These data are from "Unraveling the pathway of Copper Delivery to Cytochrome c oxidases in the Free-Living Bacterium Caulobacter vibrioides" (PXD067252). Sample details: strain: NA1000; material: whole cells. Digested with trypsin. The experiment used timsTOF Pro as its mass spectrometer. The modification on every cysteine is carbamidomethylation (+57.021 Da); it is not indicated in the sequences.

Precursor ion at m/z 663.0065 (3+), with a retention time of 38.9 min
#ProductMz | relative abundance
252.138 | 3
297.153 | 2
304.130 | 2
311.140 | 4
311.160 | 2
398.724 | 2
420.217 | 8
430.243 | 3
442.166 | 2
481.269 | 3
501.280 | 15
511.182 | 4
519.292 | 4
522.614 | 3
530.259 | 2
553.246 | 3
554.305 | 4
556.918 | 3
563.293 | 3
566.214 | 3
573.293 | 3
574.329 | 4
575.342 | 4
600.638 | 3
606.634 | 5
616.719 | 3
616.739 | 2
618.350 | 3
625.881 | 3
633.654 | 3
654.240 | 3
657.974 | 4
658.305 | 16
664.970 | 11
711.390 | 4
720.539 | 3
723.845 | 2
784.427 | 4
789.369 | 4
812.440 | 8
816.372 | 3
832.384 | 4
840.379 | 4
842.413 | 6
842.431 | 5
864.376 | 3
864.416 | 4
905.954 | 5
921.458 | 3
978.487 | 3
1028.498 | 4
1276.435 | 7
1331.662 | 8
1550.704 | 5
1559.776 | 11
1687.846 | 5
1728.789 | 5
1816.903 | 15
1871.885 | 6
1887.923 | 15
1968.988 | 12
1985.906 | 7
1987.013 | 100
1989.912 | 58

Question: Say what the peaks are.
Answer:
ion	m/z
y4	574.329
y5 +H	711.390
y6 +T	812.440
y8++ +WF	573.293
y10 +GE	1331.662
y11++ +D	723.845
y12 +I	1559.776
y13 +K	1687.846
y13+++	563.293
y14 +E	1816.903
y15 +A	1887.923
b8	842.431
b9 +W	1028.498
b14++	864.416
p	1987.013

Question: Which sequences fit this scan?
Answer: VAEKIDGEWFTHQWLK
Assignment confidence: 99%